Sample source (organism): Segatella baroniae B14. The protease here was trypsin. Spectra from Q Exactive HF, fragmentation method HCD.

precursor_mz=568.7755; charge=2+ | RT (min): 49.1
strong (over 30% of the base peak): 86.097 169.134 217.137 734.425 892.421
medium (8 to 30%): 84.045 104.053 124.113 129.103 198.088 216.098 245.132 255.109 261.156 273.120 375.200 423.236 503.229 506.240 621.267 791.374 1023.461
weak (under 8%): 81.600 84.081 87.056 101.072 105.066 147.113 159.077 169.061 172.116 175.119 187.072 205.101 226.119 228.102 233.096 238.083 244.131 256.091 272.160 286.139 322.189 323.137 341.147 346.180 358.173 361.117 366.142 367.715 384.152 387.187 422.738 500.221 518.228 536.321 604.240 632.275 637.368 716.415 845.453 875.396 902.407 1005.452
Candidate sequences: {"IMTGLDMNNK": "99%"}
Molecular formula: C46H81N13O16S2
Bond coverage: 8 of 9
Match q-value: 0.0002
Taxon: Segatella baroniae
Stretches of unproven order: G4-L5
Assignments: 84.081 (K-NH3 immonium) | 86.097 (L/I immonium) | 87.056 (N immonium) | 104.053 (M immonium) | 129.103 (y1-H2O) | 147.113 (y1) | 159.077 (internal-TG) | 205.101 (internal-MT-CO) | 217.137 (a2) | 233.096 (internal-MT) | 244.131 (y2-NH3) | 245.132 (b2) | 261.156 (y2) | 272.160 (internal-TGL) | 286.139 (internal-GLD) | 346.180 (b3) | 358.173 (y3-NH3) | 361.117 (internal-DMN) | 375.200 (y3) | 387.187 (y7-H2O++) | 503.229 (y9-H2O++) | 506.240 (y4) | 604.240 (y5-NH3) | 621.267 (y5) | 791.374 (y7) | 875.396 (y8-NH3) | 892.421 (y8) | 1005.452 (y9-H2O) | 1023.461 (y9)
Likely co-fragmented peptide: EGSQPTITFR (2+), giving 175.119 (y1) | 187.072 (b2) | 322.189 (y2) | 423.236 (y3) | 536.321 (y4) | 637.368 (y5) | 734.425 (y6)